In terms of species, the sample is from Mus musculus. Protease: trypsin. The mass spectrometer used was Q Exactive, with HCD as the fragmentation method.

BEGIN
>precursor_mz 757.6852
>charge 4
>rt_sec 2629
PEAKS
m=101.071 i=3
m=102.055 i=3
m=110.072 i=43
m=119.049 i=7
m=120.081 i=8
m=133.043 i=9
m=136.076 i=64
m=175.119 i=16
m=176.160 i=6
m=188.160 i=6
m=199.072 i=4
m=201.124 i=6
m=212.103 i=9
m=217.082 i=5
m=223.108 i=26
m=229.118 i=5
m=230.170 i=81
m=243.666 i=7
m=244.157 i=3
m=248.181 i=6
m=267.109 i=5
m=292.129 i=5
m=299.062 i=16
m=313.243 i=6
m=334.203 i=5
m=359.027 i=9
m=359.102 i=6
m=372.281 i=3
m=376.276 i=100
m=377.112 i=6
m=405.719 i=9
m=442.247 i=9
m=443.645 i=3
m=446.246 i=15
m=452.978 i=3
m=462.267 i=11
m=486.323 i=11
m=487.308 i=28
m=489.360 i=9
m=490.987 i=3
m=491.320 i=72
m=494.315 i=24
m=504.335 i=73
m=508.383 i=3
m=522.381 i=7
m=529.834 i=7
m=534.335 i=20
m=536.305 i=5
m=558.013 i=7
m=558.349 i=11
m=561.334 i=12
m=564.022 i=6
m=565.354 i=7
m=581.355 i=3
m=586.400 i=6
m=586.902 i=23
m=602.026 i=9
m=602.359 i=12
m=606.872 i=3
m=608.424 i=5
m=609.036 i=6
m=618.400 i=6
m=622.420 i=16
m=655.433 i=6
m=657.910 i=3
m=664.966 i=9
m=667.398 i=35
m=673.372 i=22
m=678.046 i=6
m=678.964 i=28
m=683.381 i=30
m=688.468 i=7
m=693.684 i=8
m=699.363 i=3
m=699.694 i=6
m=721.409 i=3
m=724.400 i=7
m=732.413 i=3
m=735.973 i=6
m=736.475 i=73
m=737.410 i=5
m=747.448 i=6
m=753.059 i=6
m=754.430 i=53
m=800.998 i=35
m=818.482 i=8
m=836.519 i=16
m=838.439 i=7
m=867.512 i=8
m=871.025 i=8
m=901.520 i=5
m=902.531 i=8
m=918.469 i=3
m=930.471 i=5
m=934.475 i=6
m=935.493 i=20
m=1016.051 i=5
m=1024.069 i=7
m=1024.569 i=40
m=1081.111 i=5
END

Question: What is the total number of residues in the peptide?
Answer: Residues: 18.

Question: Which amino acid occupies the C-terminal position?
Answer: Lysine (K)

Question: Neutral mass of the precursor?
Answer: That works out to 3026.712 Da: (m/z − 1.00728) × 4.

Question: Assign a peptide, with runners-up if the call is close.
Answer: [TMT6plex]-K[TMT6plex]K[TMT6plex]VEALDEAC[Carbamidomethyl]TDLLSYQK[TMT6plex]
Reliability: very high, 99%

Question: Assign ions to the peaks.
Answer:
- 101.071: Imm-Q
- 102.055: Imm-E
- 133.043: Imm-C(cam)
- 136.076: Imm-Y
- 199.072: internal TD-H2O
- 201.124: internal LS
- 217.082: internal TD
- 229.118: internal VE
- 230.170: intact tag
- 244.157: y(2)-NH3^2
- 292.129: internal YQ
- 334.203: y(3)^2
- 359.102: internal C[Carbamidomethyl]TD-H2O
- 376.276: y(1)
- 377.112: internal C[Carbamidomethyl]TD
- 452.978: b(6)^3
- 486.323: y(2)-H2O
- 487.308: y(2)-NH3
- 491.320: b(7)^3
- 504.335: y(2)
- 522.381: b(3)^2
- 534.335: b(8)^3
- 558.013: b(9)^3
- 558.349: b(9)^3 13C
- 586.902: b(4)^2
- 622.420: b(5)^2
- 667.398: y(3)
- 678.964: b(6)^2
- 683.381: b(12)^3
- 736.475: b(7)^2
- 737.410: y(4)-NH3
- 754.430: y(4)
- 800.998: b(8)^2
- 836.519: b(9)^2
- 867.512: y(5)
- 1016.051: b(12)-NH3^2
- 1024.569: b(12)^2
- 1081.111: b(13)^2

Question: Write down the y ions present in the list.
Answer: y1, y2, y3, y4 and y5.